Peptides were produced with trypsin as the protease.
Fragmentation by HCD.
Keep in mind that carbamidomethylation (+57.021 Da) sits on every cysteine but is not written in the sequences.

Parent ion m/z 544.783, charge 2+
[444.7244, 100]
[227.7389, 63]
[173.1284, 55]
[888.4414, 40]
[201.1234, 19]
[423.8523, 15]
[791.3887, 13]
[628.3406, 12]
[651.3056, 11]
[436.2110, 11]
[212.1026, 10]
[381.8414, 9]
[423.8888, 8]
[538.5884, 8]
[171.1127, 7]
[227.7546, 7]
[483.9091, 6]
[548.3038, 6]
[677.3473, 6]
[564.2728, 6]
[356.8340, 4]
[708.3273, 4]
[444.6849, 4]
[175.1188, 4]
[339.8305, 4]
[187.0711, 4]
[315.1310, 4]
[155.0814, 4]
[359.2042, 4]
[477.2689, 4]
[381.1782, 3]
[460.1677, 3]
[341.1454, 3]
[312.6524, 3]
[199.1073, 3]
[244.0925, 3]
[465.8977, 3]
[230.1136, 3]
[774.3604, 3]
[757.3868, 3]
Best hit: TVPNEATQTK, probability 99%
Mods: none; Chemical formula: C45H77N13O18; Matched intensity: 58%; Backbone bonds with an ion: 5 of 9; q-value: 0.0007; Measured neutral mass: 1087.551 Da; Residues whose order the peaks leave open: T1-V2, T7-K10
Marked peaks:
y8(2+): 444.72
a2: 173.13
y8: 888.44
b2: 201.12
y7: 791.39
y8-NH3(2+): 436.21
int(PN): 212.10
y5: 548.30
y6: 677.35
int(NEA): 315.13
y4: 477.27
int(PNE): 341.15
int(NE): 244.09
int(TQ): 230.11
y7-NH3: 774.36